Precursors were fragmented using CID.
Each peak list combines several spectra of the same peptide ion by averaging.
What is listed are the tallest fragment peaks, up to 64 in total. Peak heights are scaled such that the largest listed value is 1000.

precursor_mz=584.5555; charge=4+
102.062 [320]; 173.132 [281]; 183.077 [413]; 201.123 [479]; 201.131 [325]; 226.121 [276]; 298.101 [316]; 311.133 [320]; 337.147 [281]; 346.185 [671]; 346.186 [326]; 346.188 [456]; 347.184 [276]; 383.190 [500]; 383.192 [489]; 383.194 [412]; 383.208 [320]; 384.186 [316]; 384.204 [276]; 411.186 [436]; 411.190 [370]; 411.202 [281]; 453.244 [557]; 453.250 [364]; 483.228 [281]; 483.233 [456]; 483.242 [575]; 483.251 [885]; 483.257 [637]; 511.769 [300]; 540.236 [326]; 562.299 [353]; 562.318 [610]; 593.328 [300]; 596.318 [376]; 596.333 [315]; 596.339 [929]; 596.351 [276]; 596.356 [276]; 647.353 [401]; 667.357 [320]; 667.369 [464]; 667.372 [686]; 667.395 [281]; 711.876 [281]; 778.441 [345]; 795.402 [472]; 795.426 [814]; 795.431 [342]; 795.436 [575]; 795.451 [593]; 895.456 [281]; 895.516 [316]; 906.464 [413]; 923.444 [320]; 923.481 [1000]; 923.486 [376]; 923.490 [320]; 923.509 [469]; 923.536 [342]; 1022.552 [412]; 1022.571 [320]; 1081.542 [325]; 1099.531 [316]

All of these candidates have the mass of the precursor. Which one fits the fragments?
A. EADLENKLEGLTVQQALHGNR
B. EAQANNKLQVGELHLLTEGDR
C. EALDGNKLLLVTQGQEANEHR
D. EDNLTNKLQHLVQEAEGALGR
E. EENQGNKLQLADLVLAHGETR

EADLENKLEGLTVQQALHGNR, choice A. How many b and y ions does each candidate match? 13 for A, 0 for B, 0 for C, 0 for D and 2 for E.

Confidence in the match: 99%
Assignments: b2-H2O at 183.077, b3-H2O at 298.101, y3 at 346.185, y3 iso1 at 347.184, b4-H2O at 411.186, y4 at 483.242, y9++ at 511.769, b5-H2O at 540.236, y10++ at 562.299, y16+++ at 593.328, y5 at 596.333, y12++ at 647.353, y6 at 667.369, y13++ at 711.876, y7 at 795.426, b8-H2O at 895.456, y8-NH3 at 906.464, y8 at 923.481, y9 at 1022.552, b10 at 1099.531